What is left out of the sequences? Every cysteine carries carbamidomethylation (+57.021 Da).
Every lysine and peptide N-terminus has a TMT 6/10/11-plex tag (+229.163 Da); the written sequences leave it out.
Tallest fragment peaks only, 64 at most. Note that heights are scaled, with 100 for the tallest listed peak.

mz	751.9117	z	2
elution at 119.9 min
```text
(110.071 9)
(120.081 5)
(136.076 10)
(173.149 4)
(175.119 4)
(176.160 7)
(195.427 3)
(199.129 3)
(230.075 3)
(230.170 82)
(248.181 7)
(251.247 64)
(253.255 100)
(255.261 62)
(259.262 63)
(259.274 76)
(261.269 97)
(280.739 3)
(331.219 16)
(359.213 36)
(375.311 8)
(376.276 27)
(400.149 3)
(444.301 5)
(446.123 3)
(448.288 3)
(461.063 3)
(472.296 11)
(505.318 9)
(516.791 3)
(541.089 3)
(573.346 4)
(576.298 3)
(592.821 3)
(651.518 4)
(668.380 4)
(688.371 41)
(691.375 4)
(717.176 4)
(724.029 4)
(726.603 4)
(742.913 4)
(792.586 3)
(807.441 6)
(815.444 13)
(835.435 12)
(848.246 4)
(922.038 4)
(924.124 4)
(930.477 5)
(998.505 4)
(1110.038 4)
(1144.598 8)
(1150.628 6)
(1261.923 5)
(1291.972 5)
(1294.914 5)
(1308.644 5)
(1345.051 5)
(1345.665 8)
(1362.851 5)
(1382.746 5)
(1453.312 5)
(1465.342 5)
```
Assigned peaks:
m/z 230.170: intact tag
m/z 688.371: b(4)+
m/z 359.213: b(1)+
m/z 376.276: y(1)+
m/z 331.219: a(1)+
m/z 815.444: y(4)+
m/z 835.435: b(5)+
m/z 472.296: b(2)+
m/z 136.076: imm. Y
m/z 505.318: y(2)+
m/z 1144.598: y(7)+
m/z 807.441: a(5)+
m/z 444.301: a(2)+
m/z 930.477: y(5)+
m/z 120.081: imm. F
m/z 998.505: b(6)+
m/z 573.346: b(3)+
m/z 668.380: y(3)+
m/z 742.913: prec-H2O++
Proposed peptide: EITDFYEK, very strong, 99%
PTMs: only the fixed ones
Molecular formula: C64[13C]8H109N11[15N]2O21
Calculated mass: 1501.8070 Da
Precursor error: +1.2 ppm
Backbone bonds with an ion: 7 of 7
Residues whose order the peaks leave open: none

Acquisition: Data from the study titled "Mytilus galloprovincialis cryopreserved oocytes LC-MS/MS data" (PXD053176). The sample was prepared from Mytilus galloprovincialis. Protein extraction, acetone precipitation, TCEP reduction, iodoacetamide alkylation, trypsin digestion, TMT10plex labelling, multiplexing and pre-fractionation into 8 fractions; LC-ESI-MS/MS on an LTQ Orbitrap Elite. The sample: material: oocytes; multiplexed conditions: seawater control, DMSO 1.5 M, ethylene glycol 1.5 M, each cryoprotectant with flash freezing or monitored slow freezing; fraction: 4. enzyme=trypsin. Instrument for these spectra: LTQ Orbitrap Elite.